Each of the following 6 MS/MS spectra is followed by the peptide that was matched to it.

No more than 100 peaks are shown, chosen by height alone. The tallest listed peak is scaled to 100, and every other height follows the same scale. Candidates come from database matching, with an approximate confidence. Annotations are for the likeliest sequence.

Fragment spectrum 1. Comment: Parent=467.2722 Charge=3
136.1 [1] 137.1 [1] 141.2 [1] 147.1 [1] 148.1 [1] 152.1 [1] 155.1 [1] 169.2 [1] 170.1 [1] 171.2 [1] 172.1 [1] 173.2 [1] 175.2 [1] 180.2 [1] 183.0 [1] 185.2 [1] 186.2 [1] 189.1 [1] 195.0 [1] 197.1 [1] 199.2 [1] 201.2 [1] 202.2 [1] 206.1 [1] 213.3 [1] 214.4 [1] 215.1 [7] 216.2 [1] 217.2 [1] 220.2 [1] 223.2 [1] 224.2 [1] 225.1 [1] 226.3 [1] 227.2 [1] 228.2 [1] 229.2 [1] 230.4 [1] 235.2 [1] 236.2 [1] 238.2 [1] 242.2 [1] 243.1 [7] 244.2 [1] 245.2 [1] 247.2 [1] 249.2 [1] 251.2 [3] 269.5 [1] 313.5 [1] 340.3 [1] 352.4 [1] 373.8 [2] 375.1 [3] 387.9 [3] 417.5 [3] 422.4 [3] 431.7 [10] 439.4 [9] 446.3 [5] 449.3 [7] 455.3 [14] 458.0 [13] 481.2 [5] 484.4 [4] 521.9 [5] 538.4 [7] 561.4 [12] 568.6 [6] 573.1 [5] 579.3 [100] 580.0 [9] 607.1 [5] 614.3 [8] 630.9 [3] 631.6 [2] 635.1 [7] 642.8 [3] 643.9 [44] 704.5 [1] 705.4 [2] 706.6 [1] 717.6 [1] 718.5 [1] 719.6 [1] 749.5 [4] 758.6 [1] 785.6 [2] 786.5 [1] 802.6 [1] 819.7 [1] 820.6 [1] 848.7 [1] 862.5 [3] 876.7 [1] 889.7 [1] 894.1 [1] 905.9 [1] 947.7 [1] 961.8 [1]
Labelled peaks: 215.1 (a2) | 243.1 (b2) | 251.2 (y2-H2O) | 422.4 (y4-NH3) | 431.7 (b7^2) | 439.4 (y4) | 481.2 (b8^2) | 538.4 (y5) | 579.3 (y10^2) | 643.9 (y11^2) | 749.5 (b6) | 862.5 (b7)
Possible peptides:
* LEDR[+10.0083]PQIVVANK[+8.0142]: 99%
PTMs: a heavy SILAC label on R4 and a heavy SILAC label on K12; Calculated monoisotopic mass: 1398.7950 Da; Protein match: GTPase Obg (obg, A6QHI6); Order taken from the database: D3-Q6, V9-K12

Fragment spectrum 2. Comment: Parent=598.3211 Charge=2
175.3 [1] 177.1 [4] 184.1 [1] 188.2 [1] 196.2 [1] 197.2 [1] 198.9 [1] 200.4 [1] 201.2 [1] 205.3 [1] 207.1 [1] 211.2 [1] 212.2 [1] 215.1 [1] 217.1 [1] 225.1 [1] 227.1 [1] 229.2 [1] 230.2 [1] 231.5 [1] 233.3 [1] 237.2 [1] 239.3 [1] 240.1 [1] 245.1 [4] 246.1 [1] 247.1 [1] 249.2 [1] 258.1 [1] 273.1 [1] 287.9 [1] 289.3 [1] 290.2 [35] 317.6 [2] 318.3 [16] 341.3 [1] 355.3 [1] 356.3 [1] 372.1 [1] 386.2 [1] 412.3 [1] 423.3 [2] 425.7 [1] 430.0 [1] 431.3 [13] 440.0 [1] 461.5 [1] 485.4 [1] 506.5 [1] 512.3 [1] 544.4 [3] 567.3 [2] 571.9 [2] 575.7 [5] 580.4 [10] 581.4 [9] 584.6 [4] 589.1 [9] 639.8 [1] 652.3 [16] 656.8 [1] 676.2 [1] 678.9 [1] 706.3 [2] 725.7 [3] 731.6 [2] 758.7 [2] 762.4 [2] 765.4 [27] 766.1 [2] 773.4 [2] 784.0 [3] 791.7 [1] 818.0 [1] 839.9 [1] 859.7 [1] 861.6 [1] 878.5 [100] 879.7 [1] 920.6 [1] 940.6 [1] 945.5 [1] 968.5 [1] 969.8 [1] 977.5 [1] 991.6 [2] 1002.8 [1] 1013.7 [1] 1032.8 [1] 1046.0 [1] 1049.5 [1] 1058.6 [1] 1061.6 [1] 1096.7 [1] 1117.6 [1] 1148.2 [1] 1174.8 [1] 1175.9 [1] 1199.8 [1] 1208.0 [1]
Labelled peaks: 177.1 (a1) | 290.2 (a2) | 318.3 (b2) | 431.3 (b3) | 544.4 (b4) | 589.1 (precursor-H2O^2) | 652.3 (y5) | 765.4 (y6) | 878.5 (y7) | 879.7 (y7 13C) | 991.6 (y8)
Possible peptides:
* [+57.0215]-FILINDFEK: 85%
PTMs: carbamidomethylation on the N-terminus; Calculated monoisotopic mass: 1194.6285 Da; Protein match: Ribitol-5-phosphate cytidylyltransferase 1 (tarI1, Q99WW8); Order taken from the database: N5-K9

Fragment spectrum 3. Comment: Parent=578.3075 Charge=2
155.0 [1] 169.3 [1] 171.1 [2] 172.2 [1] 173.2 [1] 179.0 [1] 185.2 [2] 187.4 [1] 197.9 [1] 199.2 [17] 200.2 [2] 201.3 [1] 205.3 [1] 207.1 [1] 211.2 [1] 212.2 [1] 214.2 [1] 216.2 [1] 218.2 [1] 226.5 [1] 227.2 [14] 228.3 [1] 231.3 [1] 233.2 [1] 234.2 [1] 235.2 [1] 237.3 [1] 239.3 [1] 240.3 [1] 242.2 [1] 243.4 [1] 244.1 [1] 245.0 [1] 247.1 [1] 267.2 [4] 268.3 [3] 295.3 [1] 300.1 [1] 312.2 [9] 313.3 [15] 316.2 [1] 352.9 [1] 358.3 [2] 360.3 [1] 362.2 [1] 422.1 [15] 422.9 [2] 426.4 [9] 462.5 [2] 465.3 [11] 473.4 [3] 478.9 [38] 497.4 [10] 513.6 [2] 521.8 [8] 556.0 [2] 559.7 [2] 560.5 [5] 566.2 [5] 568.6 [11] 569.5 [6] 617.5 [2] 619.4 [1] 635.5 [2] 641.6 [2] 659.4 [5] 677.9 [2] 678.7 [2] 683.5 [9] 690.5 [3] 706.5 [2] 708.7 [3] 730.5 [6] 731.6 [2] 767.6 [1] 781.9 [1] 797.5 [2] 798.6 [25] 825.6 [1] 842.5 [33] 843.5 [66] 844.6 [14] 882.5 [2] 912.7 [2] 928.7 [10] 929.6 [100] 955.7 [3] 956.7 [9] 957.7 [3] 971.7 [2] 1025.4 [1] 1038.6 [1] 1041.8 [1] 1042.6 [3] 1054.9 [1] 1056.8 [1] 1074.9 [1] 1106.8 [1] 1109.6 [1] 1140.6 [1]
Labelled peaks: 199.2 (a2) | 227.2 (b2) | 313.3 (y2) | 358.3 (b3) | 426.4 (y3) | 465.3 (y8^2) | 473.4 (b4) | 497.4 (y4) | 521.8 (y9^2) | 560.5 (a5) | 659.4 (b6) | 683.5 (y6) | 730.5 (b7) | 731.6 (b7 13C) | 798.6 (y7) | 843.5 (b8) | 844.6 (b8 13C) | 929.6 (y8) | 1042.6 (y9)
Possible peptides:
* IIMDDAAIQR[+10.0083]: 99%
PTMs: a heavy SILAC label on R10; Calculated monoisotopic mass: 1154.5993 Da; Protein match: Bifunctional protein PyrR (pyrR, A6QG99); Order taken from the database: D5-A6, Q9-R10

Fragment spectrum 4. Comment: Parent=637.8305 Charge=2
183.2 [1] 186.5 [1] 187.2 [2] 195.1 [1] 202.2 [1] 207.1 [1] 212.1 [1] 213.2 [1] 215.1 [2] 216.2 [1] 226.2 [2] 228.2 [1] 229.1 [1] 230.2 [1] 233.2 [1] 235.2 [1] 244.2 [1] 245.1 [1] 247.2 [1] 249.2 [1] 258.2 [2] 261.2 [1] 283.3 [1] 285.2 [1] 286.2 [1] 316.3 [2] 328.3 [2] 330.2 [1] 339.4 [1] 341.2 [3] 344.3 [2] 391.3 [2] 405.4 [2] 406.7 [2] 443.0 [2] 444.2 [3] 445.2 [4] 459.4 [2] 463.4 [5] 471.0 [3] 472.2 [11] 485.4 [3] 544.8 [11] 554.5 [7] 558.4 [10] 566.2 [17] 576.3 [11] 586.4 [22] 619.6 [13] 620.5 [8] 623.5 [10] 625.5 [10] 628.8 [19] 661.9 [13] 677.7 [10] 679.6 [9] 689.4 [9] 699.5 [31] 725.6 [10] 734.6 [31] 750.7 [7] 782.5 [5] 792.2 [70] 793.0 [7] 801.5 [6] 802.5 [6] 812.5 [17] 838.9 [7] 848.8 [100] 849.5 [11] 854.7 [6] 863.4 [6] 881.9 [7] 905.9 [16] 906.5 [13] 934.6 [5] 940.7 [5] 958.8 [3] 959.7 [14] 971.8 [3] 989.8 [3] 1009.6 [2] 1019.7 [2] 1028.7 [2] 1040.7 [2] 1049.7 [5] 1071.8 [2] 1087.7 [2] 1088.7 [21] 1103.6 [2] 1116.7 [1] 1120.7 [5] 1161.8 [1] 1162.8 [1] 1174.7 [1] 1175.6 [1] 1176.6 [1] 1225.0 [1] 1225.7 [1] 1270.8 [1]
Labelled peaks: 187.2 (b2) | 341.2 (y3) | 445.2 (b4-H2O) | 463.4 (b4) | 472.2 (y4) | 544.8 (y9^2) | 558.4 (b5-H2O) | 576.3 (b5) | 586.4 (y5) | 628.8 (precursor-H2O^2) | 689.4 (b6) | 699.5 (y6) | 812.5 (y7) | 906.5 (a8) | 934.6 (b8) | 959.7 (y8) | 1049.7 (b9) | 1088.7 (y9) | 1120.7 (b10)
Possible peptides:
* SVEFLLNMDAK[+8.0142]: 99%
PTMs: a heavy SILAC label on K11; Calculated monoisotopic mass: 1273.6468 Da; Protein match: Probable manganese-dependent inorganic pyrophosphatase (ppaC, P65752); Order taken from the database: S1-V2

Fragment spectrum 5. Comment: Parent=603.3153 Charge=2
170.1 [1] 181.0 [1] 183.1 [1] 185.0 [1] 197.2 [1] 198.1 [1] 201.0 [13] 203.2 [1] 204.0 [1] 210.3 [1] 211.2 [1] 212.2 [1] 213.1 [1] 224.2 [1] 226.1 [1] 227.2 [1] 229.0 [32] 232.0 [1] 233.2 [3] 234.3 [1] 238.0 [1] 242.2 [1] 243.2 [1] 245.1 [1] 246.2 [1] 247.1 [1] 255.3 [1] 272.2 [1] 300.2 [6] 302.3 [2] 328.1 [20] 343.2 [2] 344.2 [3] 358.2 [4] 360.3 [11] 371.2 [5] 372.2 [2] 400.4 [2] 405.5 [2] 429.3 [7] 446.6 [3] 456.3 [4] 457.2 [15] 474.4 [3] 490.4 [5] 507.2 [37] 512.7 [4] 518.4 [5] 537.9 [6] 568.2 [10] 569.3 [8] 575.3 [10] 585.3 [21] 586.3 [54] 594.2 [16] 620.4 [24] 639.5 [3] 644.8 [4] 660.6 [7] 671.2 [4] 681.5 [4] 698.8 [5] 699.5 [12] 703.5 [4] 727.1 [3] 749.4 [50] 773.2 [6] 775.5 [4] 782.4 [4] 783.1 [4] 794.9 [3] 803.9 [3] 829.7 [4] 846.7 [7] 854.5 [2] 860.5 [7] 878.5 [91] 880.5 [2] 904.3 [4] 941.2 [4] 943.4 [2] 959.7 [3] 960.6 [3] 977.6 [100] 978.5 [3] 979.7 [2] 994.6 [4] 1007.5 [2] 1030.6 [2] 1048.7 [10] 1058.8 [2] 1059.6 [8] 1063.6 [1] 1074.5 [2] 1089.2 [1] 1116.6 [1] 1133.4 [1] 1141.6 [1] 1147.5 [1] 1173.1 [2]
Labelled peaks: 201.0 (a2) | 229.0 (b2) | 300.2 (a3) | 328.1 (b3) | 343.2 (y3-NH3) | 360.3 (y3) | 429.3 (a4) | 457.2 (b4) | 490.4 (y4-NH3) | 507.2 (y4) | 568.2 (b5-H2O) | 586.3 (b5) | 594.2 (precursor-H2O^2) | 620.4 (y5) | 699.5 (b6) | 749.4 (y6) | 860.5 (y7-H2O) | 878.5 (y7) | 977.6 (y8) | 978.5 (y8 13C) | 1048.7 (y9) | 1059.6 (b9)
Possible peptides:
* [+26.0157]-MAVEEIFNVK: 85%
PTMs: an acetaldehyde adduct on the N-terminus; Calculated monoisotopic mass: 1204.6162 Da; Protein match: Large ribosomal subunit protein uL23 (rplW, A6QJ90); Order taken from the database: N8-V9

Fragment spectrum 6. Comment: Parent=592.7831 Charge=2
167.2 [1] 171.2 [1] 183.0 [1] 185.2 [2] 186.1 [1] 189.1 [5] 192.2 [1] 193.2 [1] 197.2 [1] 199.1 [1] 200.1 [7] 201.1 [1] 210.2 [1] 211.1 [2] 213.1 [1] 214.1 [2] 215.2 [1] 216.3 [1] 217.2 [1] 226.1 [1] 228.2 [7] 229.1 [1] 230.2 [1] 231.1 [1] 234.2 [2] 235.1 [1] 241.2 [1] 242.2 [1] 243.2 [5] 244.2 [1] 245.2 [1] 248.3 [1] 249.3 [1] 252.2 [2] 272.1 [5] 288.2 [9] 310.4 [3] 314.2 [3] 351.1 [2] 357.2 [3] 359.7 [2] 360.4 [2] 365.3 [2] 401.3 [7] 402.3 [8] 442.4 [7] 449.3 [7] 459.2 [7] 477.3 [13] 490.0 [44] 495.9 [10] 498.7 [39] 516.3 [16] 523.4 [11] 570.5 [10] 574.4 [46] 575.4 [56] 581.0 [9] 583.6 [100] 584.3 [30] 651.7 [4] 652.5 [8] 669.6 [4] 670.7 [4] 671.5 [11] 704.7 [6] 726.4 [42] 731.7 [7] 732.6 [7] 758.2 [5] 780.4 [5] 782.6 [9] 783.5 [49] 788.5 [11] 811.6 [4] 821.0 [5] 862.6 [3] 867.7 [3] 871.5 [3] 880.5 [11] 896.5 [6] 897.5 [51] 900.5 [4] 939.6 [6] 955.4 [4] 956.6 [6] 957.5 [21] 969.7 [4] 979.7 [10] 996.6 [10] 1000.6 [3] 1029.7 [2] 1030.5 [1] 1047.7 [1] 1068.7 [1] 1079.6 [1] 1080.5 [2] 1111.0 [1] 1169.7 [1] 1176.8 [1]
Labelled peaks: 189.1 (b2) | 272.1 (y2) | 288.2 (b3) | 401.3 (y3) | 402.3 (b4) | 442.4 (b5-NH3) | 449.3 (y8^2) | 459.2 (b5) | 490.0 (y9-H2O^2) | 498.7 (y9^2) | 516.3 (y4) | 583.6 (precursor-H2O^2) | 652.5 (b7-NH3) | 726.4 (y6) | 783.5 (y7) | 880.5 (y8-NH3) | 896.5 (b9-NH3) | 897.5 (y8) | 996.6 (y9) | 1000.6 (b10)
Possible peptides:
* GMVNGPIDESR[+10.0083]: 99%
PTMs: a heavy SILAC label on R11; Calculated monoisotopic mass: 1183.5531 Da; Protein match: Urease subunit beta (ureB, A6QJC9); Order taken from the database: G1-M2, P6-I7

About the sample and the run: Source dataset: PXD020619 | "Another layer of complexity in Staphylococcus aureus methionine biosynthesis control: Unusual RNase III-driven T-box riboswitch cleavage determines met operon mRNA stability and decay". Organism of origin: Staphylococcus aureus subsp. aureus str. Newman. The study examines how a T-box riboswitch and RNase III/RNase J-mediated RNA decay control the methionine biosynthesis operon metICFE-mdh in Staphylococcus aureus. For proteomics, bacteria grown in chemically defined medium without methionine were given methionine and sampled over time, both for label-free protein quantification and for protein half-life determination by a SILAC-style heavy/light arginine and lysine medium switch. Glass-bead lysis, TCEP reduction, iodoacetamide alkylation, tryptic in-solution digest, C18 ZipTip desalting; nanoLC (20 cm C18, 180 min acetonitrile gradient) on Orbitrap Elite/Velos Pro, full scan at 60,000 resolution, top-20 CID MS/MS in ion trap. Proteins were digested with trypsin. Fragments were measured at unit resolution, so match them within 0.5 m/z.